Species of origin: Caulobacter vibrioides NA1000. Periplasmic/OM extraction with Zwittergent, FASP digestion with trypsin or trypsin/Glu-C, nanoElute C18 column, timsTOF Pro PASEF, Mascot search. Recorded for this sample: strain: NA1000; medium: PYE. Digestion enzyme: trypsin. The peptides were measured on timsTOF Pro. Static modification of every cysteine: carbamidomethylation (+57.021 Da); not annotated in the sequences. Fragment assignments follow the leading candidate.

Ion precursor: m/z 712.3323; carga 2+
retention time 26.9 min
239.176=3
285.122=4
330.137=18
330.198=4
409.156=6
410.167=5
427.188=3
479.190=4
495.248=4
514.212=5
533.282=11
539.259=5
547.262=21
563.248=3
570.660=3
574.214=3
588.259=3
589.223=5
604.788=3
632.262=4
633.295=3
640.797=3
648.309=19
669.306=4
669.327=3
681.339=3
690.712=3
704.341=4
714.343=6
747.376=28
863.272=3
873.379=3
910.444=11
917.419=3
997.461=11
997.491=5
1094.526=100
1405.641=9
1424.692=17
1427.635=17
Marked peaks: 330.137: b4 | 410.167: b5-17 | 427.188: b5 | 533.282: y5 | 539.259: y10-17^2+ | 604.788: y11^2+ | 633.295: y12^2+ | 648.309: y6 | 747.376: y7 | 873.379: b9-18 | 910.444: y8 | 997.461: y9 | 1094.526: y10
Best match: ASGNPSYVDGFGPR, probability 99%
Formula: C62H90N18O21
Bonds covered: 8 of 13
Neutral mass: 1422.650 Da
Specificity: one end was not made by the enzyme